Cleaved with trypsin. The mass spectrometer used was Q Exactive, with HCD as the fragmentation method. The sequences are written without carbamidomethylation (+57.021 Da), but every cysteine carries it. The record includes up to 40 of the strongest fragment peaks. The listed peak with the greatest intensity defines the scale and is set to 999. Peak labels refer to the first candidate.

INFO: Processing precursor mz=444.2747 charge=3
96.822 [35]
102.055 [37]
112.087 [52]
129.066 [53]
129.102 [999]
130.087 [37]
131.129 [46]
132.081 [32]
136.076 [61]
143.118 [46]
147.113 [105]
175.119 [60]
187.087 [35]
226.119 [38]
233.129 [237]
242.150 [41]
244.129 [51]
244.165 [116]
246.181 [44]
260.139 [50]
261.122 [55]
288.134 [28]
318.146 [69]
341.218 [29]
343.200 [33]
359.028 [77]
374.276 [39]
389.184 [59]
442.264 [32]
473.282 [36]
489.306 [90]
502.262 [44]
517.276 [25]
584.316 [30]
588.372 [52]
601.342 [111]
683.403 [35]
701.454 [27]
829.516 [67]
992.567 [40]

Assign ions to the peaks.
y1 (147.113) | y2 (246.181) | y3 (374.276) | y4 (489.306) | y5 (588.372) | y6 (701.454) | y8 (829.516) | y1-H2O (129.102) | y1-NH3 (130.087) | immonium Y (136.076)

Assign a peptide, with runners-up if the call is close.
LKPYGALVDKVK
Conf.: 99%

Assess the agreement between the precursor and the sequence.
That is an error of +0.2 ppm, since the calculated m/z is 444.2746.

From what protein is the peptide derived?
Collagen alpha-1(VI) chain (COL6A1, P12109), residues 52 to 63.

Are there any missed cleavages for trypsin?
1: after K10.